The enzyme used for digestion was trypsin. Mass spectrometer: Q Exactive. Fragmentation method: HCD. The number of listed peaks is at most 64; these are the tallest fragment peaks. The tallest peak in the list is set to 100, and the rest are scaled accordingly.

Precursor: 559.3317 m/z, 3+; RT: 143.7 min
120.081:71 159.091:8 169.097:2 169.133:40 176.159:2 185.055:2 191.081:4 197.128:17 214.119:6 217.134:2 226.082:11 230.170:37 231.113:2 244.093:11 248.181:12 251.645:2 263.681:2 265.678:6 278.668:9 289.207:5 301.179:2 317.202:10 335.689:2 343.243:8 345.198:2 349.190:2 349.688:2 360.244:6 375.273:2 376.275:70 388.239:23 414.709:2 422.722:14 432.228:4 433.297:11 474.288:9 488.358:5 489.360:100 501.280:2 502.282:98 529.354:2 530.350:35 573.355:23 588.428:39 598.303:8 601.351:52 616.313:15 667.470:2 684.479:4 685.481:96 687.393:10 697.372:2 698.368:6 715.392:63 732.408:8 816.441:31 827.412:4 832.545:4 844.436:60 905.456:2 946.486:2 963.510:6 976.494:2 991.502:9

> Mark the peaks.
120.081 [Imm-F]; 169.133 [int PV-CO]; 197.128 [int PV]; 214.119 [int NV]; 226.082 [int NE-H2O]; 230.170 [cleaved tag]; 244.093 [int NE]; 289.207 [a1]; 317.202 [b1]; 343.243 [y4 2+]; 360.244 [a2]; 376.275 [y1]; 388.239 [b2]; 474.288 [a3]; 489.360 [y2]; 502.282 [b3]; 573.355 [a4]; 588.428 [y3]; 601.351 [b4]; 667.470 [y4-H2O]; 685.481 [y4]; 698.368 [b5-NH3]; 715.392 [b5]; 816.441 [a6]; 827.412 [b6-NH3]; 832.545 [y5]; 844.436 [b6]; 963.510 [a7]; 991.502 [b7]

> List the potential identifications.
[+229.1629]-SANVNEFPVLK[+229.1629]
Assignment confidence: 0.99
Competing matches: n/a